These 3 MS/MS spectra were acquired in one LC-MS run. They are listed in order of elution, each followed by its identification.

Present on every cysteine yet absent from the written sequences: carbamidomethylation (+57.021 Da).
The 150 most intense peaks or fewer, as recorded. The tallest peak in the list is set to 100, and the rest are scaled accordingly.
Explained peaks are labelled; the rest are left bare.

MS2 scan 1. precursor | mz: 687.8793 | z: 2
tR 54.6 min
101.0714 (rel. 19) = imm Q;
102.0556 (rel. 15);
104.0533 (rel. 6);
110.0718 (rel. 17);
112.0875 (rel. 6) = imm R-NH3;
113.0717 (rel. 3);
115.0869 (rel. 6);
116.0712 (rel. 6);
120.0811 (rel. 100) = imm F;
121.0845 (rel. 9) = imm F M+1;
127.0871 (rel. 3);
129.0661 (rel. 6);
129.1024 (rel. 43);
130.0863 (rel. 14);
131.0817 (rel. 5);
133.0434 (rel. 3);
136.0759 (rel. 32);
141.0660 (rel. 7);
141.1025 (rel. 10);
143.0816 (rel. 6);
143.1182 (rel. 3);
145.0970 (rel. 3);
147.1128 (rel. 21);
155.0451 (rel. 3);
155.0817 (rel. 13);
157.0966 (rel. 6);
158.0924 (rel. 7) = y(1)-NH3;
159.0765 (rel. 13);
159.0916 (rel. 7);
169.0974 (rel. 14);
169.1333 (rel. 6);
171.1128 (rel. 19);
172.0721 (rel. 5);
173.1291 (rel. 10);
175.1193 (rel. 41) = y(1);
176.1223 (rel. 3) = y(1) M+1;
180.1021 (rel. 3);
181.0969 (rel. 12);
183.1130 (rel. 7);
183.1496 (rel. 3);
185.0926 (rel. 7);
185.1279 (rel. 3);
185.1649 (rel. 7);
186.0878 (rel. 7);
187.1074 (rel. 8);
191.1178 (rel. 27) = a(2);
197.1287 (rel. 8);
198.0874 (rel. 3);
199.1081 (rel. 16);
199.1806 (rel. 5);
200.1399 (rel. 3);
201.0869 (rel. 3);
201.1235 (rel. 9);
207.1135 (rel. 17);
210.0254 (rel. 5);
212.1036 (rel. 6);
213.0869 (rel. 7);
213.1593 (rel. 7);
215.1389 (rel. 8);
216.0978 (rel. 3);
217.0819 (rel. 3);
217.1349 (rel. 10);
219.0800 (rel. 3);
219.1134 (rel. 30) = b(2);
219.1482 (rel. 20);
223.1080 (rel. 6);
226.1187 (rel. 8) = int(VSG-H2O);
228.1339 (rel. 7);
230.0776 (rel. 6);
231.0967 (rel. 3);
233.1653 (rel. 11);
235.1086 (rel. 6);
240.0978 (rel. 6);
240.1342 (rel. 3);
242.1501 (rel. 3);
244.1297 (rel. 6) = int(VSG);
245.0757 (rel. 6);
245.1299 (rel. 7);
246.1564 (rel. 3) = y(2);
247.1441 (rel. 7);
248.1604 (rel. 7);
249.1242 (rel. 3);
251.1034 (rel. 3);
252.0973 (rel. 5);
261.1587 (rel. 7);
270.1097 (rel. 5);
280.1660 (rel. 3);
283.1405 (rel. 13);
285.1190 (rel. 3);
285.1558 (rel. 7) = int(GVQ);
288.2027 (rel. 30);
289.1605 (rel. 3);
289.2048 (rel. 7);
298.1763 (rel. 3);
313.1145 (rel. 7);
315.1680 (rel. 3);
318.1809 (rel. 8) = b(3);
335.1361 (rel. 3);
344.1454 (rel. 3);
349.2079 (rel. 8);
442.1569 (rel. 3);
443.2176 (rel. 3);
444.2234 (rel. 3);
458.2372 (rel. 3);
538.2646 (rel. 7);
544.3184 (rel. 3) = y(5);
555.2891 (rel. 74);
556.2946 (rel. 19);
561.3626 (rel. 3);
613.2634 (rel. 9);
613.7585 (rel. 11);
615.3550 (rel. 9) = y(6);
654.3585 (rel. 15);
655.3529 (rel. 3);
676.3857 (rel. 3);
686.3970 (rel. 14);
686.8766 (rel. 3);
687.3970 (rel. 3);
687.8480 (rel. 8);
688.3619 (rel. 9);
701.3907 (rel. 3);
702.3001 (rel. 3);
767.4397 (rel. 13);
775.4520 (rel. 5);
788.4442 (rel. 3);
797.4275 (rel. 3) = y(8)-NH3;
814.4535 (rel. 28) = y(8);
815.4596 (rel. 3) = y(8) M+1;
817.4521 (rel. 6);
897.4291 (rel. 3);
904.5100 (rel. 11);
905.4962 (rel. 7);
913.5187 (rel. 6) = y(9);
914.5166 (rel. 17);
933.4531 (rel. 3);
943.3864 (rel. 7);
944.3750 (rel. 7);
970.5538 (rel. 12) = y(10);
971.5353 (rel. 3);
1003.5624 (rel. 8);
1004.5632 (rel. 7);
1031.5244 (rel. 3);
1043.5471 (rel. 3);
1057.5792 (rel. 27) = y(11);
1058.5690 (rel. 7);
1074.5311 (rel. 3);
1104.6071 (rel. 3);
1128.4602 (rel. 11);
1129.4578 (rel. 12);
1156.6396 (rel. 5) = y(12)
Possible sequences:
* AFVSGVQAANALAR (secure, 98%)
Mods: none | Molecular formula: C60H99N19O18 | Precursor mass error: +1.8 ppm | Protein: Amine oxidase domain-containing protein (PANT1444_LOCUS13229, A0A7S0EVN5)

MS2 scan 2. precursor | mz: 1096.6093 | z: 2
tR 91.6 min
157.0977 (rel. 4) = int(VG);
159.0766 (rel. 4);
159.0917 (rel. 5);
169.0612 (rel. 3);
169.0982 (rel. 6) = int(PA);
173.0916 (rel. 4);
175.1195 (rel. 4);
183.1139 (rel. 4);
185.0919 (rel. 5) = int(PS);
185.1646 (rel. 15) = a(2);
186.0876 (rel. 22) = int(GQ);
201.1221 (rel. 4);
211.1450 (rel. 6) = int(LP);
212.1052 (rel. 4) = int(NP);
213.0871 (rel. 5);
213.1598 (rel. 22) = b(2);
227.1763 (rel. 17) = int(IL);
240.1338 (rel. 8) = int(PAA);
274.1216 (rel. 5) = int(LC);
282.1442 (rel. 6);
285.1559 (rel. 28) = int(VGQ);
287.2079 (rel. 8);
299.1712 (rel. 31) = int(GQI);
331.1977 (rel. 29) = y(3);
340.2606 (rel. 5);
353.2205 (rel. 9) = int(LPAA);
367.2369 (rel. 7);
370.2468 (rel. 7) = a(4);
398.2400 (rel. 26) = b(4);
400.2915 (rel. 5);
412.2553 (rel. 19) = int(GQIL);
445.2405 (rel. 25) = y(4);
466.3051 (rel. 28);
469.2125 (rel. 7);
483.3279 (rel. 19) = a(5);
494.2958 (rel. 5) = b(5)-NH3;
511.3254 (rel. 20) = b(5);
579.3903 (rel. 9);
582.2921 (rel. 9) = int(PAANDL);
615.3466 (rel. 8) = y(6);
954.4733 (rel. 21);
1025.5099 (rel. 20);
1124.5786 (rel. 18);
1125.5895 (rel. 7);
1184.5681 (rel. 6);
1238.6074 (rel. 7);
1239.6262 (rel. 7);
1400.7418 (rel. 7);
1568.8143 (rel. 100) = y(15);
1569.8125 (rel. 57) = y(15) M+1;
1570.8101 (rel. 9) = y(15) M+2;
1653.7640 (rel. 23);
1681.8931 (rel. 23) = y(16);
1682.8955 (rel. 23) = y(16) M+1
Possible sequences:
* LVGQILPAANDLCIVAVNPSK (probable, 90%)
Mods: only the fixed ones | Molecular formula: C97H166N26O29S | Precursor mass error: +0.3 ppm | Protein: Ketosynthase family 3 (KS3) domain-containing protein (PANT1444_LOCUS3991, A0A7S0E519)

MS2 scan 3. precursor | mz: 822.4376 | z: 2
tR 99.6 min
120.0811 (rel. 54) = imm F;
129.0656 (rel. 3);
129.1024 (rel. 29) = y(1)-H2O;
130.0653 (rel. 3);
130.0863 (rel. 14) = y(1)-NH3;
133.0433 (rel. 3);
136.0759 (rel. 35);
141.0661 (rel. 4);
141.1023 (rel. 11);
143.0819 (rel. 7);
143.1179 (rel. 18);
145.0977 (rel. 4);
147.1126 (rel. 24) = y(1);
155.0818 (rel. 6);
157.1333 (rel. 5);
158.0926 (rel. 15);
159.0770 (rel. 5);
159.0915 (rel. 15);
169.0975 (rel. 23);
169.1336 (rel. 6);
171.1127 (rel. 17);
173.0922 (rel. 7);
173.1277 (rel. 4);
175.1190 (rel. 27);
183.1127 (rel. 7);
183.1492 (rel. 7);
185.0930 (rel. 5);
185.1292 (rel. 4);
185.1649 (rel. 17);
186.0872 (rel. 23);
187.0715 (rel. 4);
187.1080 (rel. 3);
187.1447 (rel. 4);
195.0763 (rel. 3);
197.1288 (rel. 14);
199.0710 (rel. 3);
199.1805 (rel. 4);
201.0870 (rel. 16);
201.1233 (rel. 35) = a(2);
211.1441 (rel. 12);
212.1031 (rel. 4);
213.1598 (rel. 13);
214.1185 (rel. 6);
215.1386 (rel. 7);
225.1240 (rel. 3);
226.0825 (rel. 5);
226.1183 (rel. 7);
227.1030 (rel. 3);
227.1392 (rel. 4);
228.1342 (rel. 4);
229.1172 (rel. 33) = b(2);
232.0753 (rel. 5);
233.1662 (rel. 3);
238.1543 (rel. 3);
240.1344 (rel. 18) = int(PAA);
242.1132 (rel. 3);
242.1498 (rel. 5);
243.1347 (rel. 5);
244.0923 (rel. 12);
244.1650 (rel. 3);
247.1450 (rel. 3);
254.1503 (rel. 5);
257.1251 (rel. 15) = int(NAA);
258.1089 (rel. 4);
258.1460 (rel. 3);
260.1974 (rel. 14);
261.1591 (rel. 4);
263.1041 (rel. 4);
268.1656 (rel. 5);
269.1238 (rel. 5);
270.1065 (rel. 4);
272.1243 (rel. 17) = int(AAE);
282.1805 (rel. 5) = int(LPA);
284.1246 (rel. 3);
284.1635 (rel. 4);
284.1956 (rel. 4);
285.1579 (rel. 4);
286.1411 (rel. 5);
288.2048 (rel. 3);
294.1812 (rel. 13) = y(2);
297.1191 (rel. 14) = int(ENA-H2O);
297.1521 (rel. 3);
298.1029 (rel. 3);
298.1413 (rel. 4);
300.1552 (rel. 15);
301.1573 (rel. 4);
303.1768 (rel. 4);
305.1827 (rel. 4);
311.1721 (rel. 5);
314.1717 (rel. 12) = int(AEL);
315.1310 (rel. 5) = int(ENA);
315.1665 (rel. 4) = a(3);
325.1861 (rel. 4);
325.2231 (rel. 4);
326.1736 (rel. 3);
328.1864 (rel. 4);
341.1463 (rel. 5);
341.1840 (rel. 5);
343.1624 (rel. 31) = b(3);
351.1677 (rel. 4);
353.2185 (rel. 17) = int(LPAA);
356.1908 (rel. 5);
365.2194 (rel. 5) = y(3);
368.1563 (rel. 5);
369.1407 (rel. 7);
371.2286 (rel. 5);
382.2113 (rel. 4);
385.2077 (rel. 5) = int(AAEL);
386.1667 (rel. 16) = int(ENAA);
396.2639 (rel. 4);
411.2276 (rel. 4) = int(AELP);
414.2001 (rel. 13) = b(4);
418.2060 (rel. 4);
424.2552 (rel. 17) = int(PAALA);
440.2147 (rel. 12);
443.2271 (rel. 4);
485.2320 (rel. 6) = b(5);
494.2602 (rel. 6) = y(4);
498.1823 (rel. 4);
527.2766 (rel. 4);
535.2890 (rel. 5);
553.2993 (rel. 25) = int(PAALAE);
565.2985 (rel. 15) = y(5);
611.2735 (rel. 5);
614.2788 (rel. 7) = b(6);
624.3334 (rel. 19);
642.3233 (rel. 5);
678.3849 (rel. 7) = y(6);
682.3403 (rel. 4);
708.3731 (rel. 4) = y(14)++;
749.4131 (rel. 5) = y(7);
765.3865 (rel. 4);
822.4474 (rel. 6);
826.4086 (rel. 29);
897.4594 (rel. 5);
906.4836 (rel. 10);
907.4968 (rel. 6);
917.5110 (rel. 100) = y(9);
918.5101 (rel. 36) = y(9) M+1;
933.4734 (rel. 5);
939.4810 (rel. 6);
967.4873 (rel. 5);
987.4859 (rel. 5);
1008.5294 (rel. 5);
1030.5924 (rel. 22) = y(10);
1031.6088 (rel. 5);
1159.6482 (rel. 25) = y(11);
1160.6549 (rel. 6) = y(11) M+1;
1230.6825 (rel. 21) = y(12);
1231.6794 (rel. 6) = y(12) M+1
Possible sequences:
* VENAAELPAALAEAFK (secure, 99%)
Mods: none | Molecular formula: C74H118N18O24 | Precursor mass error: +2.4 ppm | Protein: D-alanine--D-alanine ligase C-terminal domain-containing protein (PANT1444_LOCUS17560, A0A7S0HX27)

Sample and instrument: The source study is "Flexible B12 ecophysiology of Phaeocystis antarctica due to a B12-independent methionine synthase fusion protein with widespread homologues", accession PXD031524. The material is from Phaeocystis antarctica. Cleaved with trypsin. The mass spectrometer was Q Exactive.